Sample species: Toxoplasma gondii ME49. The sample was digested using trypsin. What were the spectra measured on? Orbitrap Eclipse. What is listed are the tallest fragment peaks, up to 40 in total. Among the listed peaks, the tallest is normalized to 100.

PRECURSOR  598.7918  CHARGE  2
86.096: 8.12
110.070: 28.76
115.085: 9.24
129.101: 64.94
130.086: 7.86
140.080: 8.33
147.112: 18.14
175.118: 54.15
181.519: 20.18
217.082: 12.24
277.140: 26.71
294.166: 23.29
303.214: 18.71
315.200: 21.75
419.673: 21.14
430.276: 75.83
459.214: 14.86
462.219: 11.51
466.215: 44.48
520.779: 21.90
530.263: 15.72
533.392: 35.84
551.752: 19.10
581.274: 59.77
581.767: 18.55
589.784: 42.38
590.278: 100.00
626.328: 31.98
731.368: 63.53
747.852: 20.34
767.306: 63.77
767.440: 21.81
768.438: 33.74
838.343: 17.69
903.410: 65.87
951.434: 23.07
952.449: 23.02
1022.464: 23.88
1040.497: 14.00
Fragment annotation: y1 +R = 175.118, y4 +ALA = 430.276, y7 +GED = 731.368, y9 +GD = 903.410, y10(2+) +R = 530.263, b2 +HR = 294.166, b4 +GD = 466.215, b7 +GED = 767.306, b8 +A = 838.343, b8(2+) = 419.673, b9 +L = 951.434, b10 +A = 1022.464, b2-17 = 277.140, p-18(2+) = 589.784, p-17(2+) = 590.278, imm(L/I) = 86.096, imm(H) = 110.070
Top candidate: HRGDGEDALAR
Probability correct: 0.99
PTMs: none
Formula: C47H77N19O18
Theoretical neutral mass: 1195.5694 Da
Error: -0.3 ppm
Bonds covered: 7 of 10
Source protein: DnaJ domain-containing protein (TGME49_232050, A0A125YZM0)
Residues: 273-283
Neutral mass: 1195.569 Da
Residues whose order the peaks leave open: G3-D4, G5-D7